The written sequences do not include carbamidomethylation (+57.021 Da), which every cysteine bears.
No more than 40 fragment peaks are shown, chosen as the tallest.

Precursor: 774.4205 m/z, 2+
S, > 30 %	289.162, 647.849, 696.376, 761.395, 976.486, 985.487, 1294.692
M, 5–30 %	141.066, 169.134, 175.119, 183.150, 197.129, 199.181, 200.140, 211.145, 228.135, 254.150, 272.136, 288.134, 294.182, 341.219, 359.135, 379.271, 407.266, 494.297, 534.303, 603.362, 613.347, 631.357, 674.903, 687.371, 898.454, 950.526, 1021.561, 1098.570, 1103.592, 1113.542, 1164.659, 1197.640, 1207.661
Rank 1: (carb)-LPPVLSHPIFDNR [99%]
PTMs: carbamylation on the N-terminus | Calculated monoisotopic mass: 1546.8256 Da | Mass error: +0.5 ppm | Explained intensity: 74% | Protein: Transcription factor p65 (RELA, Q04206) | Protein positions: 175-187 | Measured neutral mass: 1546.826 Da
Peaks accounted for: {"169.13": "internal-PV-CO", "175.12": "y1", "183.15": "internal-PI-CO", "197.13": "internal-PV", "211.15": "internal-PI", "254.15": "b2", "272.14": "y2-NH3", "289.16": "y2", "294.18": "internal-PPV", "407.27": "internal-PPVL", "494.30": "internal-PPVLS", "534.30": "internal-PVLSH", "631.36": "internal-PPVLSH", "647.85": "y11 2+", "687.37": "b12 2+", "696.38": "y12 2+", "761.40": "y6", "898.45": "y7", "985.49": "y8", "1098.57": "y9", "1197.64": "y10", "1294.69": "y11"}

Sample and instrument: Sample organism: Homo sapiens. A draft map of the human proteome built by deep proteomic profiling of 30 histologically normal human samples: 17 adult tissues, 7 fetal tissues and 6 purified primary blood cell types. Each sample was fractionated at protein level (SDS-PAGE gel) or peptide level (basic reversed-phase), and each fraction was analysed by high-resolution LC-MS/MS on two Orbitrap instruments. Conditions of this sample: clinical group: histologically normal; time: adult; material: CD4+ T cells; extract: basic reversed-phase peptide fractionation; method: basic reversed-phase fractionation, LTQ Orbitrap Elite; fraction: 02. Protein digestion was performed with trypsin. Note that fragmentation was by HCD.